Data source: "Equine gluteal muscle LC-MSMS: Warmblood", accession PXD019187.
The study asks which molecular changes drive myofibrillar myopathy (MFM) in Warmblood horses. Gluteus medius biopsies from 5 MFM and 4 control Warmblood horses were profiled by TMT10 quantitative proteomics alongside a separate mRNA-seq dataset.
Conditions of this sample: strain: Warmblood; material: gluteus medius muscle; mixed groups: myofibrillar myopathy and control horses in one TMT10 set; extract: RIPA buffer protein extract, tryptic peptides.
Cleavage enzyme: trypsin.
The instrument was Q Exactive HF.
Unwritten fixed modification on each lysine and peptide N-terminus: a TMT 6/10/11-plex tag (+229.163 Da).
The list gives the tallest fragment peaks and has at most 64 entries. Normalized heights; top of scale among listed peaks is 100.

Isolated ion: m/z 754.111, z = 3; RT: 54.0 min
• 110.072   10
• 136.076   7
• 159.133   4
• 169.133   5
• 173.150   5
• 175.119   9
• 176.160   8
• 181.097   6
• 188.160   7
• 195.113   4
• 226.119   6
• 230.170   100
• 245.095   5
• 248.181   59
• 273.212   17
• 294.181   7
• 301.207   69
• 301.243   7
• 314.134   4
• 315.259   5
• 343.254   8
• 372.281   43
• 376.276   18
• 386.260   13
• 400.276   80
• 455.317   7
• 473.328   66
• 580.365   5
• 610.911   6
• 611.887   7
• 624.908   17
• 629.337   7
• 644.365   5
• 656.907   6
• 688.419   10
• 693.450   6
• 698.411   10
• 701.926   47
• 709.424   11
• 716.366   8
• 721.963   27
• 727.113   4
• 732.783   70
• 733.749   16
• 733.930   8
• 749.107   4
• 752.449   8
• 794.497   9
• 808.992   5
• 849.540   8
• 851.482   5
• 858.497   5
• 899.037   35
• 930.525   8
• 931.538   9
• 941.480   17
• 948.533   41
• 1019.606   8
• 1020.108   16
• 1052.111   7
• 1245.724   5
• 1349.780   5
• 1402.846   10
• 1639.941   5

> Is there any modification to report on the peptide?
Yes. Modification entry: oxidation on M4.

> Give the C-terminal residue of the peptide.
Lysine (K).

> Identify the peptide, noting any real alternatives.
1. AVPM[Oxidation]LTPKPYSQPK	0.99

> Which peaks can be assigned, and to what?
136.076 immonium Y, 226.119 int(QP), 230.170 tag ion, 245.095 int(PM[Oxidation]), 273.212 a1, 301.207 b1, 372.281 a2, 376.276 y1, 400.276 b2, 455.317 y2-H2O, 473.328 y2, 580.365 b4-CH4SO, 644.365 b4, 656.907 b8^2+, 688.419 y4, 693.450 b5-CH4SO, 701.926 y8^2+, 732.783 precursor-CH4SO^3+, 752.449 y9^2+, 794.497 b6-CH4SO, 808.992 y10^2+, 851.482 y5, 858.497 b6, 930.525 y6-H2O, 948.533 y6, 1402.846 y8